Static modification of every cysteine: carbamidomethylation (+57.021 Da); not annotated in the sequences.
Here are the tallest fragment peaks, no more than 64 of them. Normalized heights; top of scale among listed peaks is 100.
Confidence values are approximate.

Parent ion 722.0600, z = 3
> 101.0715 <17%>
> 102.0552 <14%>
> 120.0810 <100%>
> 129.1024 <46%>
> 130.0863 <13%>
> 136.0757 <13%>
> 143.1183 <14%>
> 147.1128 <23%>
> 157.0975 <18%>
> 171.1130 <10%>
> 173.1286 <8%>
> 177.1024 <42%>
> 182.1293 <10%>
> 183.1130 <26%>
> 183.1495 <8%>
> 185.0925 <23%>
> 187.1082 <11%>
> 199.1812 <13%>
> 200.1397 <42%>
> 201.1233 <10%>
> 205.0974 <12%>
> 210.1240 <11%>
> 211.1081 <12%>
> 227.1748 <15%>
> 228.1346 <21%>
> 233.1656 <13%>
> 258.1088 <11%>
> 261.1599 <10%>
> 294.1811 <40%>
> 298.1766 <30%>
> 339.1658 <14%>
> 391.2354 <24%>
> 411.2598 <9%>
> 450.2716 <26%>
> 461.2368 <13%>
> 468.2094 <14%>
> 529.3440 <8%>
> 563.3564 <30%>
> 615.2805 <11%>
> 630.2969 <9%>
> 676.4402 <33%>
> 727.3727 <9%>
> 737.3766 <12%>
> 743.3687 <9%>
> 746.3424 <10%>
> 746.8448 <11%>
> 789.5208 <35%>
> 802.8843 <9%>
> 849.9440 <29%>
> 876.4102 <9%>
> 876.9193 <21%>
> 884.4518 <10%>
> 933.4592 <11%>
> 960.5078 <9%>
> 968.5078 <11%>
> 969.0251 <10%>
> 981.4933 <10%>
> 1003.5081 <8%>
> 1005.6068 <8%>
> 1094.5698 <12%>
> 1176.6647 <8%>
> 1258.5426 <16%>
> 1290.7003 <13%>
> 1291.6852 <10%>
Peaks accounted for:
- 147.1128: y1
- 294.1811: y2
- 450.2716: y4
- 563.3564: y5
- 676.4402: y6
- 789.5208: y7
- 1290.7003: y12
- 228.1346: b2
- 129.1024: y1-H2O
- 130.0863: y1-NH3
- 210.1240: b2-H2O
- 211.1081: b2-NH3
- 339.1658: b3-NH3
- 468.2094: b4-NH3
- 615.2805: b5-NH3
- 727.3727: b6-H2O
- 101.0715: a1
- 200.1397: a2
- 143.1183: int(IG-CO)
- 157.0975: int(GV)
- 171.1130: int(IG)
- 199.1812: int(II-CO)
- 227.1748: int(II)
- 233.1656: int(FL-CO)
- 258.1088: int(QE)
- 261.1599: int(FL)
- 102.0552: imm(E)
- 120.0810: imm(F)
Peptide matches:
  QVQEFLKDGDDVIIIGVFK as its M+1 isotope (confidence 85%)
  QVQ[+0.9840]EFLKDGDDVIIIGVFK (confidence 5%)
A deamidated peptide is hard to tell from a heavier isotope of the unmodified one.
Mods: none
Monoisotopic mass: 2162.1623 Da
Explained intensity: 56%
Species: Homo sapiens
Precursor neutral mass: 2163.158 Da (M+1 peak)

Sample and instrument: The origin of the sample is Homo sapiens. Sample conditions: strain: MCF7; material: cell line. Enzyme used for proteolysis: trypsin. The technique used to fragment the peptides was HCD.